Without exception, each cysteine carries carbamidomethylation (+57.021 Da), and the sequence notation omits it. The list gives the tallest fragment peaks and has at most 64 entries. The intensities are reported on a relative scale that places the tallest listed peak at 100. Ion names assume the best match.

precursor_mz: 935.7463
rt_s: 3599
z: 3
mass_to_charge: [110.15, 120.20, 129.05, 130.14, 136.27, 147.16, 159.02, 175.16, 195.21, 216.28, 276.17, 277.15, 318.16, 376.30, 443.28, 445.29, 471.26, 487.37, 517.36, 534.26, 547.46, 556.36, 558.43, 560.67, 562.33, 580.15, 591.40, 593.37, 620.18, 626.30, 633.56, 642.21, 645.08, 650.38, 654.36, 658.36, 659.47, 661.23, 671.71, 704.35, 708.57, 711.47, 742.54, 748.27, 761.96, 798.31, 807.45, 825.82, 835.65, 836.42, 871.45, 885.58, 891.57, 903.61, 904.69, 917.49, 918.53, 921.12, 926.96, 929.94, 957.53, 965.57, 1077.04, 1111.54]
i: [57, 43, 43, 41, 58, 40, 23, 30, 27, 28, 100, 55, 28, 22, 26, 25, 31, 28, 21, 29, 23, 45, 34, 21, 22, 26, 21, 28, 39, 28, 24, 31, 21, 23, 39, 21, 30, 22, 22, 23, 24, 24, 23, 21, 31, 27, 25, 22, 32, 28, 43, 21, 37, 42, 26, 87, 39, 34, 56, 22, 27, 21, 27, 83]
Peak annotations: 147.16 (y1 +K); 376.30 (y4 +GAT); 620.18 (y6 +DE); 748.27 (y7 +K); 885.58 (y8 +H); 443.28 (y8^2+); 1111.54 (y10 +PE); 556.36 (y10^2+); 825.82 (y21^3+); 517.36 (b5); 654.36 (b6 +H); 711.47 (b7 +G); 798.31 (b8 +S); 129.05 (y1-18); 487.37 (y5-18); 626.30 (a6); 929.94 (p-18^3+); 110.15 (H immonium); 120.20 (F immonium); 136.27 (Y immonium); 159.02 (W immonium)
Interpretation: GGSEWHGSWNTYFNAPEHKDEGATK (probable, 90%)
PTMs: none
Calculated monoisotopic mass: 2804.2215 Da
Mass error: -1.6 ppm
Intensity explained: 35%
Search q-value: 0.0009
Precursor neutral mass: 2804.217 Da
Order not fixed by the main ion series: G1-E4, W9-A15, P16-E17, D20-E21, G22-T24

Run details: Digestion: trypsin. Mass spectrometer used: Orbitrap Fusion Lumos. The fragment scans are low resolution (about ±0.5 m/z).